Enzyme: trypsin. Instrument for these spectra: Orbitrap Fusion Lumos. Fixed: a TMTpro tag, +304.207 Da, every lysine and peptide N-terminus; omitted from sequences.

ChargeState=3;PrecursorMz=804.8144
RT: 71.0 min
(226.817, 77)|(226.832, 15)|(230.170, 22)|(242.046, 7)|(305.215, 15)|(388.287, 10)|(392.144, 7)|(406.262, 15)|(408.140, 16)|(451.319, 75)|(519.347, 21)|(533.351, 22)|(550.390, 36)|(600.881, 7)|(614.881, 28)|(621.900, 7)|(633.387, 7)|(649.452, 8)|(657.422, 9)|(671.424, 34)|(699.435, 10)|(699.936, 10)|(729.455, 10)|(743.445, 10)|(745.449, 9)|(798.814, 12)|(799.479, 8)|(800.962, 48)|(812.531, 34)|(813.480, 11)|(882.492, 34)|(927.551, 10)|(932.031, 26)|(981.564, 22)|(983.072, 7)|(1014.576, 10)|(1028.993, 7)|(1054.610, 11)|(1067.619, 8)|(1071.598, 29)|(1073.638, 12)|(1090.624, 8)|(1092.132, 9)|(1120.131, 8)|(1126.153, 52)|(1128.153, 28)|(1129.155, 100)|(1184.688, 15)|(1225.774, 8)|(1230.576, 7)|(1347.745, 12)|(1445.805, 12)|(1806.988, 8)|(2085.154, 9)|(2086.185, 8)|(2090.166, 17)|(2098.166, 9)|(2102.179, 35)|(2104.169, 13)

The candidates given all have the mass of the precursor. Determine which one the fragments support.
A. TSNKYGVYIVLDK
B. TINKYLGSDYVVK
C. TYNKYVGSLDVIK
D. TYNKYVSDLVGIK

Option: B; peptide: TINKYLGSDYVVK. Matched b and y ion counts: 3 for A, 21 for B, 3 for C and 3 for D.

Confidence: secure, 99%
Annotation:
305.215: intact tag
406.262: b1
451.319: y1
519.347: b2
533.351: b4++
550.390: y2
614.881: b5++
633.387: b3
649.452: y3
671.424: b6++
699.936: b7++
743.445: b8++
798.814: parent-H2O+++
800.962: b9++
812.531: y4
882.492: b10++
927.551: y5
932.031: b11++
981.564: b12++
1014.576: y6
1071.598: y7
1184.688: y8
1347.745: y9